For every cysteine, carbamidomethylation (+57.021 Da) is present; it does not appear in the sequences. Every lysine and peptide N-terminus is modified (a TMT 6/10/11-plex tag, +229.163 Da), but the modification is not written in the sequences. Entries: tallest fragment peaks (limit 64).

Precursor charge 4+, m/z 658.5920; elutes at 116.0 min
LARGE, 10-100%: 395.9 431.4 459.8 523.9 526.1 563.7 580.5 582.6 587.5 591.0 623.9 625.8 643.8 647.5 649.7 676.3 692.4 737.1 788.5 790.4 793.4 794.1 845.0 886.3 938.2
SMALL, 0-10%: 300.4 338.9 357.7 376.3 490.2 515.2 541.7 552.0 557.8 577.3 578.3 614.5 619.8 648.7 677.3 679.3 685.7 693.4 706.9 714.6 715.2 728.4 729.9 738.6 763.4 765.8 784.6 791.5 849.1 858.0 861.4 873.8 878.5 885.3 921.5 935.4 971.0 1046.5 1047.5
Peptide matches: {"GEFINAGQIDALAAM[Oxidation]VADSNK and a sodium ion in place of a proton (+21.982 Da), position not fixed by the fragments": "90%"}
Observed mass: 2630.339 Da
Ions assigned: 376.3 = y1 +K; 490.2 = y2 +N; 577.3 = y3 +S; 552.0 = y8^2+; 587.5 = y9^2+ +A; 643.8 = y10^2+ +L; 679.3 = y11^2+ +A; 737.1 = y12^2+ +D; 793.4 = y13^2+ +I; 886.3 = y15^2+ +GQ; 921.5 = y16^2+ +A; 676.3 = b4; 790.4 = b5 +N; 395.9 = b5^2+; 861.4 = b6 +A; 431.4 = b6^2+; 459.8 = b7^2+ +G; 1046.5 = b8 +Q; 523.9 = b8^2+; 580.5 = b9^2+ +I; 729.9 = b12^2+ +DAL; 677.3 = b4 M+1; 791.5 = b5 M+1

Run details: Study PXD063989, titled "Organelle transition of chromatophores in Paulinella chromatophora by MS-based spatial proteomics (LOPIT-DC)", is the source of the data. Material from Paulinella chromatophora was analysed. Spatial proteomics (LOPIT-DC) of the amoeba Paulinella chromatophora to map protein localisation, including the recently acquired photosynthetic chromatophore organelle. Four independent cultures were lysed and fractionated by differential ultracentrifugation into 10 fractions plus whole cell lysate, which were TMT-labelled and pooled per replicate. Conditions of this sample: material: cells; channels: 10 differential centrifugation fractions plus whole cell lysate. Proteins were proteolysed with trypsin. The instrument in this experiment was Orbitrap Fusion Lumos; ions were fragmented by CID. Low-resolution MS/MS; allow 0.5 m/z on fragment masses.